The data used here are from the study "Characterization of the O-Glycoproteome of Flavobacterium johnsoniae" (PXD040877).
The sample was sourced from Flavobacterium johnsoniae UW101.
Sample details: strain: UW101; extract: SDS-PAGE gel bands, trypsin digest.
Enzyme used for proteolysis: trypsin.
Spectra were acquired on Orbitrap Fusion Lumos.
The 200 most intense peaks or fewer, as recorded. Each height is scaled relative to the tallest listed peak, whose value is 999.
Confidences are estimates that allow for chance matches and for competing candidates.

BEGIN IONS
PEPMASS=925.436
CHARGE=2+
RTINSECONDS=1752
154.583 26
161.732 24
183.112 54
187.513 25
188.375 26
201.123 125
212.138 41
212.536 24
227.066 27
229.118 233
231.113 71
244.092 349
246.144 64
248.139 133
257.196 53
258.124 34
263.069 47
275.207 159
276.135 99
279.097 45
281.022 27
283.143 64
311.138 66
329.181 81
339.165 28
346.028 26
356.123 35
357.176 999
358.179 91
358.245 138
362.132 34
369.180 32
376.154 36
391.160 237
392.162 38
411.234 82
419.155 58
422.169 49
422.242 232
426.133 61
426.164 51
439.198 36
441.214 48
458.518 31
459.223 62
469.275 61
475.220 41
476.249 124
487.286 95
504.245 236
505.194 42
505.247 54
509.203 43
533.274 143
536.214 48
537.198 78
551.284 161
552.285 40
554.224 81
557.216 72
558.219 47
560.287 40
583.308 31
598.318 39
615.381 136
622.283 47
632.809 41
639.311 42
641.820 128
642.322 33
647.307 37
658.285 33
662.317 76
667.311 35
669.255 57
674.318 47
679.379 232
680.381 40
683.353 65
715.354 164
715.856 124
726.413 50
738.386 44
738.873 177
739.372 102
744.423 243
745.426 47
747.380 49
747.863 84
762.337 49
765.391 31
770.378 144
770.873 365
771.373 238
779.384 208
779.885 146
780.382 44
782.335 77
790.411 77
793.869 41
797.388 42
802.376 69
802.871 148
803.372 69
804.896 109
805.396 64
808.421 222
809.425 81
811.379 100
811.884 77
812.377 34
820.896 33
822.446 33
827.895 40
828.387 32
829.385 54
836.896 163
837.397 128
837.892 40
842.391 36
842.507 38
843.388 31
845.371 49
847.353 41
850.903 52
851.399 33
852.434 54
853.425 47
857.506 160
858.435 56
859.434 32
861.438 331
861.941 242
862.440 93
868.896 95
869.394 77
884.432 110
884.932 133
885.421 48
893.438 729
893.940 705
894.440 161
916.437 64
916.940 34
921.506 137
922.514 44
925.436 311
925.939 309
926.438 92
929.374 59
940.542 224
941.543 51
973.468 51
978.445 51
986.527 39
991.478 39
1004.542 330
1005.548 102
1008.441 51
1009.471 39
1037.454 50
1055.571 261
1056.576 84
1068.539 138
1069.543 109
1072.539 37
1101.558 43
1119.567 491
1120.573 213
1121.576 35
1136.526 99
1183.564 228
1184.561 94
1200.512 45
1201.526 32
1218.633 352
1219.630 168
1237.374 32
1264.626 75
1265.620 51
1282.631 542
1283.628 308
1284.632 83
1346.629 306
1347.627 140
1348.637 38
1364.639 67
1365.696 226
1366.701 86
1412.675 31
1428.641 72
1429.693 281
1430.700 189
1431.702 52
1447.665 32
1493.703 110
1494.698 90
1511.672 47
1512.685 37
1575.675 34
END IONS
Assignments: y2 at 275.207, y3 at 422.242, y4 at 551.284, y5 at 679.379, y6 at 808.421, y7 at 921.506, y8 at 1068.539, y9 at 1183.564, y10 at 1346.629, y11 at 1493.703, y12++ at 811.379, y13++ at 868.896, b2 at 229.118, b3 at 357.176, b4 at 504.245, b5 at 667.311, b6 at 782.335, b7 at 929.374, b11 at 1428.641, b12 at 1575.675, y2-H2O at 257.196, y3-CH4SO at 358.245, y4-CH4SO at 487.286, y4-H2O at 533.274, y5-CH4SO at 615.381, y6-CH4SO at 744.423, y6-H2O at 790.411, y7-CH4SO at 857.506, y8-CH4SO at 1004.542, y9-CH4SO at 1119.567, y10-CH4SO at 1282.631, y11-CH4SO at 1429.693, y12-CH4SO++ at 779.384, y12-H2O++ at 802.376, y12-NH3++ at 802.871, y13-CH4SO++ at 836.896, b3-H2O at 339.165, b11-CH4SO at 1364.639, b12-CH4SO at 1511.672, a2 at 201.123, a3 at 329.181, a4 at 476.249, a5 at 639.311, p-CH4SO++ at 893.438, p-H2O++ at 916.437, p++ at 925.436, int. DM[Oxidation]I at 376.154, int. DQF at 391.160, int. YDM[Oxidation] at 426.133, int. FYD at 426.164, int. QFY at 439.198, int. DM[Oxidation]IE at 505.194, int. DQFY at 554.224, b3 iso1 at 358.179, int. DQF iso1 at 392.162, b4 iso1 at 505.247, y4 iso1 at 552.285, y5 iso1 at 680.381, y6-CH4SO iso1 at 745.426, y12-CH4SO++ iso1 at 779.885, y12-CH4SO++ iso2 at 780.382, y12-NH3++ iso1 at 803.372, y6 iso1 at 809.425, y12++ iso1 at 811.884, y13-CH4SO++ iso1 at 837.397, y13-CH4SO++ iso2 at 837.892, y13++ iso1 at 869.394, p-CH4SO++ iso1 at 893.940, p-CH4SO++ iso2 at 894.440, p-H2O++ iso1 at 916.940, y7 iso1 at 922.514, p++ iso1 at 925.939, p++ iso2 at 926.438, y8-CH4SO iso1 at 1005.548, y8 iso1 at 1069.543, y9-CH4SO iso1 at 1120.573, y9-CH4SO iso2 at 1121.576, y9 iso1 at 1184.561, y10-CH4SO iso1 at 1283.628, y10-CH4SO iso2 at 1284.632, y10 iso1 at 1347.627, y10 iso2 at 1348.637, y11-CH4SO iso1 at 1430.700, y11-CH4SO iso2 at 1431.702, y11 iso1 at 1494.698, b12-CH4SO iso1 at 1512.685
Best candidate: IDQFYDM[Oxidation]IEKEM[Oxidation]KK
Match confidence: very high, 99%
Elemental formula: C81H128N18O27S2; Theoretical neutral mass: 1848.8638 Da; Intensity explained: 61%; Protein: OmpA/MotB domain protein (Fjoh_2921, A5FFS2); Location: 261-274; Observed mass: 1848.857 Da